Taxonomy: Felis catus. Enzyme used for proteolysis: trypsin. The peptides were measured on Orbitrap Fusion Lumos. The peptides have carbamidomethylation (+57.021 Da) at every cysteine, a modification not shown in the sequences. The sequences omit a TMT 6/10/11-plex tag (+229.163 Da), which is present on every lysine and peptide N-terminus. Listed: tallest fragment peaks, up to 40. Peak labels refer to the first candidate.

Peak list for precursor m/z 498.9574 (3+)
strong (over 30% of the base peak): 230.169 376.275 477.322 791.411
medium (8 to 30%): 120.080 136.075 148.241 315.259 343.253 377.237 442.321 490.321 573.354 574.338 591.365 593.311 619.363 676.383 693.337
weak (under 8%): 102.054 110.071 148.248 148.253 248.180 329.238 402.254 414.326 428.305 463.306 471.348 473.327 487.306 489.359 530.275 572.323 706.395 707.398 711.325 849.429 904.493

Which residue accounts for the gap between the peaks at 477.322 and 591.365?
Taking the difference yields 114.043, in agreement with asparagine (N), residue mass 114.043.

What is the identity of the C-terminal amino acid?
K (lysine).

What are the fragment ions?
[(376.275, "y1"), (477.322, "y2"), (591.365, "y3"), (377.237, "b1"), (490.321, "b2"), (619.363, "b3"), (676.383, "b4"), (791.411, "b5"), (904.493, "b6"), (573.354, "y3-H2O"), (574.338, "y3-NH3"), (102.054, "E immonium"), (120.080, "F immonium"), (230.169, "cleaved tag")]

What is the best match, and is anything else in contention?
FIEGDINTK (prob. 99%)